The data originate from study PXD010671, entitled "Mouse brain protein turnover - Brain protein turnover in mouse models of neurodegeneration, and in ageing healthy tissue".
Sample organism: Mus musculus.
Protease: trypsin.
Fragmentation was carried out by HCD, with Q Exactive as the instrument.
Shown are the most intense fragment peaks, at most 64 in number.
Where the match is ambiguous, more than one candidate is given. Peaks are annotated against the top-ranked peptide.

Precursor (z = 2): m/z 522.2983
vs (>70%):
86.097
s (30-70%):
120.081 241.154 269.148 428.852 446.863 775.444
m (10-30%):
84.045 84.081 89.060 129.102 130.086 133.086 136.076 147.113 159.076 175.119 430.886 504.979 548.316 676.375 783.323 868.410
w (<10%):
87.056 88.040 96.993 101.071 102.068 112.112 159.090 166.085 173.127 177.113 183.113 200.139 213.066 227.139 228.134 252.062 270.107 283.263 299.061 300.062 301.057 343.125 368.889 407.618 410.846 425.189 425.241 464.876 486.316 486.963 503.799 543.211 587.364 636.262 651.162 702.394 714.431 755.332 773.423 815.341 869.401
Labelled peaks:
y1 +R: 175.119
y4 +PYL: 548.316
y6 +GA: 676.375
y7 +V: 775.444
b2 +[Delta:H(2)C(2)]-LE: 269.148
b4 +VG: 425.241
a1: 112.112
a2: 241.154
int. VGA: 228.134
immonium E-H2O: 84.045
immonium L/I: 86.097
immonium Y: 136.076
Sequences that fit:
  [Delta:H(2)C(2)]-LEVGAPYLR [0.85]
  none of these [0.15]
Modifications: an acetaldehyde adduct on the N-terminus; Calculated monoisotopic mass: 1042.5811 Da; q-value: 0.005; Source protein: Protocadherin 1 (Pcdh1, Q8CFX3); Protein positions: 70-78; Species: Mus musculus; Precursor neutral mass: 1042.582 Da